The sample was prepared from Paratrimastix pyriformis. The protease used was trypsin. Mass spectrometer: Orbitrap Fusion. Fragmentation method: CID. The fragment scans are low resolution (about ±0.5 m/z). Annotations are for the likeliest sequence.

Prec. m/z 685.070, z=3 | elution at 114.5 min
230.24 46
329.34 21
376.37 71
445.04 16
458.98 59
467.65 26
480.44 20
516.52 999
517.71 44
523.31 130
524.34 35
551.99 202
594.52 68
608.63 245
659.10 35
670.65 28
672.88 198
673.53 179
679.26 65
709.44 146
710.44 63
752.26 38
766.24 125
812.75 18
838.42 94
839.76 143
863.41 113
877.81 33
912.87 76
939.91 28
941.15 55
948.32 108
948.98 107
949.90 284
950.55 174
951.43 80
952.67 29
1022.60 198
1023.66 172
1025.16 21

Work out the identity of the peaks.
376.37 = y1 +K[TMT6plex]; 523.31 = y2 +F; 709.44 = y3 +W; 838.42 = y4 +E; 1022.60 = y6 +AI; 863.41 = y10 2+; 329.34 = b1 +[TMT6plex]-V; 458.98 = b4 2+ +TK[TMT6plex]E; 516.52 = b5 2+ +D; 551.99 = b6 2+ +A; 608.63 = b7 2+ +I; 672.88 = b8 2+ +E; 766.24 = b9 2+ +W; 839.76 = b10 2+ +F; 679.26 = p-H2O 3+; 524.34 = y2 isotope; 710.44 = y3 isotope

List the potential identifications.
[TMT6plex]-VTK[TMT6plex]EDAIEWFK[TMT6plex] - firm

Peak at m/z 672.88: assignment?
Assignment for m/z 672.88: b8 2+, i.e. the first 8 residues (VTKEDAIE), charge 2+.